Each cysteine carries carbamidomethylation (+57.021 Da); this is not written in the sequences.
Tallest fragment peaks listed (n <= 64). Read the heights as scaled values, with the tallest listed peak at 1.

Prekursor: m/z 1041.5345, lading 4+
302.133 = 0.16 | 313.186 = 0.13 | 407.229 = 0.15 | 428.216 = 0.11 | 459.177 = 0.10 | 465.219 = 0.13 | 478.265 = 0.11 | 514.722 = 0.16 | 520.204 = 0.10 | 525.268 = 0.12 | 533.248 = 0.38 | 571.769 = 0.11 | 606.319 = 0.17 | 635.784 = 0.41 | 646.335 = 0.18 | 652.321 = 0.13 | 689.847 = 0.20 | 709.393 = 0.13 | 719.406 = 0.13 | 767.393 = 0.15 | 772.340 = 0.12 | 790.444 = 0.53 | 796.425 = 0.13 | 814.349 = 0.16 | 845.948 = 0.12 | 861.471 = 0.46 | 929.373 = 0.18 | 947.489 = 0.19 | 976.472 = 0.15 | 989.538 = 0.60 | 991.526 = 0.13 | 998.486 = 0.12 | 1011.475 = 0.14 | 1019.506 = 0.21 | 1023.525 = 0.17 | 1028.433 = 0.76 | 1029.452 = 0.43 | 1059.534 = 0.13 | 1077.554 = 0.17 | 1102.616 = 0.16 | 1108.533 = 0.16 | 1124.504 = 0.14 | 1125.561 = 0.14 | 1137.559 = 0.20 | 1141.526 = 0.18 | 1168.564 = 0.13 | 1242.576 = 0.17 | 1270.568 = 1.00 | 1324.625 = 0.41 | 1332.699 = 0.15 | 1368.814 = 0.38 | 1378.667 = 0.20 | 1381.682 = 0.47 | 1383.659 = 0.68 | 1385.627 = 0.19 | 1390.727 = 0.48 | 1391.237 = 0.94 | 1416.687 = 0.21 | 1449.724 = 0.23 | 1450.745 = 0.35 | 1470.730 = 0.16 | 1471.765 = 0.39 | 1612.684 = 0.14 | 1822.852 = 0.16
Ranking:
#1 GVGNHAYDDVLEIPIIDNRPSEDQLATQLQAAIQAYPK | 90%
Mods: none; Elemental formula: C183H288N50O61; Monoisotopic mass: 4162.0971 Da; Error: +2.8 ppm; Matched intensity: 54%; Bonds covered: 17 of 37; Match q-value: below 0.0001; Protein match: Class II aldolase/adducin N-terminal domain-containing protein (PTTT1_LOCUS17284, A0A8J9S3D9); Organism: Phaeodactylum tricornutum; Observed mass: 4162.109 Da; Stretches of unproven order: G1-H5, A6-D8, P14-Q24, L25-A26, T27-Q28, Y36-K38
Interpreted peaks: 1270.568 -> b12 | 1391.237 -> y25++ isotope | 1028.433 -> b10 | 1383.659 -> b13 | 989.538 -> y9 | 790.444 -> y7 | 1390.727 -> y25++ | 861.471 -> y8 | 1324.625 -> b24++ | 635.784 -> b12++ | 1416.687 -> b26++ | 929.373 -> b9 | 1141.526 -> b11 | 1242.576 -> a12 | 606.319 -> y5 | 1102.616 -> y10 | 514.722 -> b10++ | 814.349 -> b8 | 407.229 -> y3 | 1124.504 -> b11-NH3 | 719.406 -> y6 | 709.393 -> int(PIIDNR) | 465.219 -> b5 | 313.186 -> int(QLA) | 478.265 -> y4 | 428.216 -> int(DQLA)

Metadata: Biological source: Phaeodactylum tricornutum. Conditions of this sample: material: cells. Protease used: trypsin. The instrument was Q Exactive Plus.